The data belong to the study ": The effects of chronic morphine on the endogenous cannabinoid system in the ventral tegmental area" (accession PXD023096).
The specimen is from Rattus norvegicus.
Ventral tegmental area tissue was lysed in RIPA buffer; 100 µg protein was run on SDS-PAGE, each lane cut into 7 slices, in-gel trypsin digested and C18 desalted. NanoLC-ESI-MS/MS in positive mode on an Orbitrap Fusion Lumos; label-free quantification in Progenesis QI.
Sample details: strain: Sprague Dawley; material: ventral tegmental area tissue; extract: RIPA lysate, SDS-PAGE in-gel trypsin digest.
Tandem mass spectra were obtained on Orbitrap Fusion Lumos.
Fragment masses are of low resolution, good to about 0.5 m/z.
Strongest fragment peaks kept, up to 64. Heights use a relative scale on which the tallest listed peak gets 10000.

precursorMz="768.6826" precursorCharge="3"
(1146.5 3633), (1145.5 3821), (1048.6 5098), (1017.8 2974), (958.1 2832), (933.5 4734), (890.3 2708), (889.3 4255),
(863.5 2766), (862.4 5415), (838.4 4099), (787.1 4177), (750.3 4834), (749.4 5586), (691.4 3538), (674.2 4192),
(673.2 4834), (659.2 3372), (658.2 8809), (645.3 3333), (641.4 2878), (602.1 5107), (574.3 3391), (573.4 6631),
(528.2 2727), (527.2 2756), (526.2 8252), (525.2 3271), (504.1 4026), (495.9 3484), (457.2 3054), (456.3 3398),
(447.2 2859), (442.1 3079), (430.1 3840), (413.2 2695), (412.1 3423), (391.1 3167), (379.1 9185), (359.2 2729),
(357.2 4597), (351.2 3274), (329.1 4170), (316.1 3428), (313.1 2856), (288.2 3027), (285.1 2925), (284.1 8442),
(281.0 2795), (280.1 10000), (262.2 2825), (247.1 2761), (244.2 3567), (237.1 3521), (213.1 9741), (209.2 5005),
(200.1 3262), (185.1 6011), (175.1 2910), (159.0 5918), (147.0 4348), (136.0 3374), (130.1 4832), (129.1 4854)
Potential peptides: {"AAHVFFTDS(ph)CPDALFNELVK": "80%", "AAHVFFT(ph)DSCPDALFNELVK": "20%"}
The peaks do not settle the modification site.
Protein match: Syntaxin-binding protein 1 (Stxbp1, P61765); Measured neutral mass: 2303.026 Da
Peak labels, assuming the first: y1-H2O 129.1; y1 147.0; b3 280.1; y3 359.2; b4 379.1; b5 526.2; b5 isotope 527.2; y10^2+ 573.4; y5 602.1; b6 or b13-H3PO4^2+ 673.2; y6 749.4; y7 862.4; y7 isotope 863.5; b8 889.3; b8 isotope 890.3; y8 933.5; y9 1048.6; y10 1145.5